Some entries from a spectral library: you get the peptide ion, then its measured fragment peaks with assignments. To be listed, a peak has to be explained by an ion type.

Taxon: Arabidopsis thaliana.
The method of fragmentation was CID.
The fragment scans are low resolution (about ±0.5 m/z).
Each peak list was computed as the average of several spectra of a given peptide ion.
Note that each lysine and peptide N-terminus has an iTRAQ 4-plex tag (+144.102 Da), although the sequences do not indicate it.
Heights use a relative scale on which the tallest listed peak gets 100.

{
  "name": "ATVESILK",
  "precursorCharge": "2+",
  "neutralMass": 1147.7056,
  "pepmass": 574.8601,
  "x": [291.3,317.3,388.3,398.3,404.4,416.3,517.4,545.2,546.2,565.9,604.4,605.4,614.4,632.3,727.4,728.5,733.5,734.5,745.5,832.6,858.5,933.6,934.6],
  "i": [22,7,6,5,21,9,11,39,6,100,29,8,10,11,20,7,34,10,7,9,7,22,9],
  "ann": ["y1","b2","a3","b3-H2O","y2","b3","y3","b4","b4 M+1","prec-H2O++","y4","y4 M+1","b5-H2O","b5","b6-H2O","b6-H2O M+1","y5","y5 M+1","b6","y6","b7","y7","y7 M+1"]
}
ID confidence: 99%